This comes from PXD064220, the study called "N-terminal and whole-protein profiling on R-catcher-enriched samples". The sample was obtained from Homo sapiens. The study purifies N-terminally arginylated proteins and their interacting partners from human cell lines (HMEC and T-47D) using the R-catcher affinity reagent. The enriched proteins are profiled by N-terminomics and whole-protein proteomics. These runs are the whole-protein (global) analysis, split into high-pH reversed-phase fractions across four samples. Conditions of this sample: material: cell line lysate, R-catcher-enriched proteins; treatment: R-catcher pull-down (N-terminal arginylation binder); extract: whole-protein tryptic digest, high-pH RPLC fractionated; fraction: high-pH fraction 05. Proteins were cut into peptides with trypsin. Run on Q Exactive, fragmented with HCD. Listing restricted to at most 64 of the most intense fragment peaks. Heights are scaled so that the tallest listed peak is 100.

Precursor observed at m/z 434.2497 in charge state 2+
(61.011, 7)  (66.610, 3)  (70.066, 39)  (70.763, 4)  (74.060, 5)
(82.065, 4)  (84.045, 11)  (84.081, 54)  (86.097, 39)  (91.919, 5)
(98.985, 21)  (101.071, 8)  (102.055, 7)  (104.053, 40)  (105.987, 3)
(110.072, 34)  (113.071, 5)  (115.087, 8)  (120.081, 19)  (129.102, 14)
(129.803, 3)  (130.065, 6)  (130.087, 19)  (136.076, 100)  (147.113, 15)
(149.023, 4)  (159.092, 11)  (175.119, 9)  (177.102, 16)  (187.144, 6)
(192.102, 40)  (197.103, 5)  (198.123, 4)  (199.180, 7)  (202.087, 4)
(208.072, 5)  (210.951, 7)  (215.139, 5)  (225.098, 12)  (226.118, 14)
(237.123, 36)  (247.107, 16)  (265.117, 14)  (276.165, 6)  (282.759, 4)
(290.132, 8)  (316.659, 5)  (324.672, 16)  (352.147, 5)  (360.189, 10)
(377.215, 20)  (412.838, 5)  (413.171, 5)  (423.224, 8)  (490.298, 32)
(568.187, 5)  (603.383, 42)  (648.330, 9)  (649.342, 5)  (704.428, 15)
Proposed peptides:
  YTLITTR (0.99)
Modified residues: none | Calculated monoisotopic mass: 866.4862 Da | Error: -1.5 ppm | Explained intensity: 39% | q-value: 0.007 | Species: Homo sapiens | Measured neutral mass: 866.485 Da | Residues whose order the peaks leave open: none
Peak assignments: 136.076 (Imm-Y) | 603.383 (y5) | 86.097 (Imm-L/I) | 237.123 (a2) | 490.298 (y4) | 377.215 (y3) | 247.107 (b2-H2O) | 704.428 (y6) | 265.117 (b2) | 360.189 (b3-H2O) | 175.119 (y1) | 276.165 (y2) | 74.060 (Imm-T)